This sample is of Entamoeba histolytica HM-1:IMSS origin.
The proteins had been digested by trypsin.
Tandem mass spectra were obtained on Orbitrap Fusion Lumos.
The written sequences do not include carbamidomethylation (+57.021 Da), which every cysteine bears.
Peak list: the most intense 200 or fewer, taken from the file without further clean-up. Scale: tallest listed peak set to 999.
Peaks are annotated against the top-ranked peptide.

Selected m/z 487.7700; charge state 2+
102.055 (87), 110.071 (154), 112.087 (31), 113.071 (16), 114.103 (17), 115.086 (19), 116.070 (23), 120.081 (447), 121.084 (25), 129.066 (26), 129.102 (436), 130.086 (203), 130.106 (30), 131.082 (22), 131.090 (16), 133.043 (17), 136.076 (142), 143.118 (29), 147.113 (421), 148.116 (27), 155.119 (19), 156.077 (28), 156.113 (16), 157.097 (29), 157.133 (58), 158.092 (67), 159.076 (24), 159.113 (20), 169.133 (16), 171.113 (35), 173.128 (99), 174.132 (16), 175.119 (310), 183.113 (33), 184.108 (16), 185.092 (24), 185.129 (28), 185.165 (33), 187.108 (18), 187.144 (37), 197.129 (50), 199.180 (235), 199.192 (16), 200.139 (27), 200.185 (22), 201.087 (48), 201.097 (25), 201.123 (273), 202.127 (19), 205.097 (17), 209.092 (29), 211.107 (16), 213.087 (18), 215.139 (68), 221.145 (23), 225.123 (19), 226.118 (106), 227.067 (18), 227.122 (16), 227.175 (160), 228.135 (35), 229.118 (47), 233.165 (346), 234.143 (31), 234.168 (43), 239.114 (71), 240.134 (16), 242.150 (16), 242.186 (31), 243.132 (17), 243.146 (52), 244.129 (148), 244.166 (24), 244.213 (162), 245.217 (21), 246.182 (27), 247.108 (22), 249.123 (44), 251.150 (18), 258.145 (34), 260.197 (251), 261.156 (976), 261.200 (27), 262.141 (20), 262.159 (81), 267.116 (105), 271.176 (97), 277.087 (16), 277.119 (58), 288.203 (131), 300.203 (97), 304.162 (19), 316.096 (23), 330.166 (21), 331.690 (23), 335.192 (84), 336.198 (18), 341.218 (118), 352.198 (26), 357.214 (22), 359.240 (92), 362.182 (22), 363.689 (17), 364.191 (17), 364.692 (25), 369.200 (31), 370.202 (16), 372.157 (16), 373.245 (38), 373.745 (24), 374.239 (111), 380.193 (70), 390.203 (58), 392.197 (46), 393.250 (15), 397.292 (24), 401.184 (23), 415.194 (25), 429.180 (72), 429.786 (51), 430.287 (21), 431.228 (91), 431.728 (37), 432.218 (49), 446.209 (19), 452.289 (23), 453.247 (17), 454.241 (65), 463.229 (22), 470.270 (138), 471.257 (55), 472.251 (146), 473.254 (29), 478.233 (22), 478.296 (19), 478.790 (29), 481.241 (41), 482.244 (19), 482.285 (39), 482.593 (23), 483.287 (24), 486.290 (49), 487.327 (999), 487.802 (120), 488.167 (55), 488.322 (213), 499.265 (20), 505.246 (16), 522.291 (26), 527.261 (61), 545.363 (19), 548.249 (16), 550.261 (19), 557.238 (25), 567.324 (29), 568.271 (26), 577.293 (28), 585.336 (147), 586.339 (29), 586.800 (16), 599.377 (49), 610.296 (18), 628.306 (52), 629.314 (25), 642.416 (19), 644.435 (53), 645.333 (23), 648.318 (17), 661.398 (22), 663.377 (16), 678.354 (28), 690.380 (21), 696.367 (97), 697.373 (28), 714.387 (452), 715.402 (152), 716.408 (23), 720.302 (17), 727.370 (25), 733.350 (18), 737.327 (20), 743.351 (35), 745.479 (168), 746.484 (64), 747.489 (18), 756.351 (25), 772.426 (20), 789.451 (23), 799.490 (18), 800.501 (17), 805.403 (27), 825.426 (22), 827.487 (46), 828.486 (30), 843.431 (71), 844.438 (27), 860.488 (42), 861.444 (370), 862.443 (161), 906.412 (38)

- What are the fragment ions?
  147.113 = y1 +K; 234.143 = y2 +S; 335.192 = y3 +T; 472.251 = y4 +H; 585.336 = y5 +I; 714.387 = y6 +E; 861.444 = y7 +F; 431.228 = y7²⁺; 261.156 = b2 +IF; 390.203 = b3 +E; 129.102 = y1-H2O; 130.086 = y1-NH3; 454.241 = y4-H2O; 567.324 = y5-H2O; 696.367 = y6-H2O; 843.431 = y7-H2O; 243.146 = b2-H2O; 233.165 = a2; 215.139 = EI-CO internal; 225.123 = EI-H2O internal; 239.114 = HT internal; 243.132 = EI internal; 249.123 = FE-CO internal; 251.150 = IH internal; 277.119 = FE internal; 352.198 = IHT internal; 362.182 = EIH-H2O internal; 380.193 = EIH internal; 481.241 = EIHT internal; 527.261 = FEIH internal; 102.055 = immonium E; 110.071 = immonium H; 120.081 = immonium F; 121.084 = immonium F isotope; 130.106 = y1-H2O isotope; 131.090 = y1-NH3 isotope; 148.116 = y1 isotope; 234.168 = a2 isotope; 262.159 = b2 isotope; 336.198 = y3 isotope; 431.728 = y7²⁺ isotope; 473.254 = y4 isotope; 482.244 = EIHT internal isotope; 586.339 = y5 isotope; 697.373 = y6-H2O isotope; 844.438 = y7-H2O isotope; 862.443 = y7 isotope

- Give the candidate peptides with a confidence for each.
  IFEIHTSK
Probability: 99%